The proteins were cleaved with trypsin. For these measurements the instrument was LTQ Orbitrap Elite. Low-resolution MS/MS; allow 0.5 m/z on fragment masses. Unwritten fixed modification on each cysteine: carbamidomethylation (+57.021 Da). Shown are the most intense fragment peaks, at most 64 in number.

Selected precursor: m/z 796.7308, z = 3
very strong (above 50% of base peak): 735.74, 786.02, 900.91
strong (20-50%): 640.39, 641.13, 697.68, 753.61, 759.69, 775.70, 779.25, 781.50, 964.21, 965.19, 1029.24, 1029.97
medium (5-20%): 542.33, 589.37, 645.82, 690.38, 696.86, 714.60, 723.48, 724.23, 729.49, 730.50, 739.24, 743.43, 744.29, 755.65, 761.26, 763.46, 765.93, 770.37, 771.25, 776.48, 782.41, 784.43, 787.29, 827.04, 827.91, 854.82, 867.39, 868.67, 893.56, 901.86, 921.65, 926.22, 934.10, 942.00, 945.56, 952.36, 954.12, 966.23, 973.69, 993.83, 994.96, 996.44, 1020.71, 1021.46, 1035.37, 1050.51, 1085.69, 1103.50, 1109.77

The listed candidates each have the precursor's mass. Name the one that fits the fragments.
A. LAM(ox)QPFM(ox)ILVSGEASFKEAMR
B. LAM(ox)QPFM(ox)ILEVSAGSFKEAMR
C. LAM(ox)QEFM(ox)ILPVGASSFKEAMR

LAM(ox)QEFM(ox)ILPVGASSFKEAMR, choice C. The b and y ions that match come to 6 for A, 8 for B and 14 for C.

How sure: 99%
Explained peaks: 542.33: y10(2+) | 589.37: b5 | 640.39: y12(2+) | 696.86: y13(2+) | 735.74: y19(3+) | 753.61: y14(2+) | 781.50: y6 | 782.41: y6 M+1 | 827.04: y15(2+) | 868.67: y7 | 900.91: y16(2+) | 942.00: b17(2+) | 965.19: y17(2+) | 996.44: b8 | 1029.24: y18(2+)